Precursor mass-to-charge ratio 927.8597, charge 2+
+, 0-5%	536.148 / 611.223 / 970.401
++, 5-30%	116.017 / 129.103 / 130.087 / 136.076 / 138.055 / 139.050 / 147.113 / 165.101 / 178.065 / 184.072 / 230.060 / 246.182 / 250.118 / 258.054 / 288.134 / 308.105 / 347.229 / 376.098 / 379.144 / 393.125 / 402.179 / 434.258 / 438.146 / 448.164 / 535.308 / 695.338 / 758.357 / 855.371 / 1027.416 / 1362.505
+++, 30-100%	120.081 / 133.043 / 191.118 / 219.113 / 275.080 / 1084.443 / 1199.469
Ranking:
1) AFC[+57.0215]NYDGGDC[+57.0215]C[+57.0215]TSTVK (99%)
Modified residues: carbamidomethylation on C3, carbamidomethylation on C10 and carbamidomethylation on C11 | Formula: C74H111N21O29S3 | Precursor error: +1.6 ppm | From protein: Pappalysin-1 (PAPPA, Q13219) | Species: Homo sapiens | Precursor neutral mass: 1853.705 Da | Residues the ladder does not order: A1-F2, N4-Y5
Annotation: y1 at 147.113 | y2 at 246.182 | y3 at 347.229 | y4 at 434.258 | y5 at 535.308 | y6 at 695.338 | y7 at 855.371 | y8 at 970.401 | y9 at 1027.416 | y10 at 1084.443 | y11 at 1199.469 | b2 at 219.113 | b3 at 379.144 | y1-H2O at 129.103 | y1-NH3 at 130.087 | a2 at 191.118 | int C[+57.0215]N at 275.080 | int FC[+57.0215] at 308.105 | int C[+57.0215]NY at 438.146 | imm(F) at 120.081 | imm(C(cam)) at 133.043 | imm(Y) at 136.076

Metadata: Species: Homo sapiens. Experimental condition: material: cell culture supernatant; extract: secreted protein fraction; treatment: interleukin 1-beta; method: data-dependent LC-MS/MS, Q Exactive, label-free. Protease: trypsin. The fragments were produced by HCD.